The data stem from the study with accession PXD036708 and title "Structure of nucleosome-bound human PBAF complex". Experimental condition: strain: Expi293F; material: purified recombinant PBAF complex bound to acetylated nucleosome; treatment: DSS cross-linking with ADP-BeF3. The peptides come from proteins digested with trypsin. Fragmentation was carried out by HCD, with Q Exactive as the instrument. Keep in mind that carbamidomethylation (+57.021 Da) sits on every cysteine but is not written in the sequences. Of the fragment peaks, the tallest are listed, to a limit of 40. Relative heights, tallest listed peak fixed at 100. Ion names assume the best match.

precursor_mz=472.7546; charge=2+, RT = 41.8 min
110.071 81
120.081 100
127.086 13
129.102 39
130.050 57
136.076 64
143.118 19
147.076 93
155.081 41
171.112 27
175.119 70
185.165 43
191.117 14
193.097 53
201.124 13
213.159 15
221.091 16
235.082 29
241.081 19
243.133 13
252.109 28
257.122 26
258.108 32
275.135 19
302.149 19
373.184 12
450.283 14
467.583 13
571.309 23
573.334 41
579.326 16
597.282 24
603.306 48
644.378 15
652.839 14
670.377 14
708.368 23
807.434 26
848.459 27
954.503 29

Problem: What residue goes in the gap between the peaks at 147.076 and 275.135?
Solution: Gap of 128.059 observed, consistent with residue mass 128.059 for glutamine (Q).

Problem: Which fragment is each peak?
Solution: 147.076 -> y1, 275.135 -> y2, 171.112 -> b2, 571.309 -> b6, 670.377 -> b7, 130.050 -> y1-17, 258.108 -> y2-17, 143.118 -> a2

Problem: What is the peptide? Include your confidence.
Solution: VAIESAVQQ
Confidence: secure

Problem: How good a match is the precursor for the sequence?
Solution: From the calculated m/z, 472.7560, an error of -3.0 ppm follows.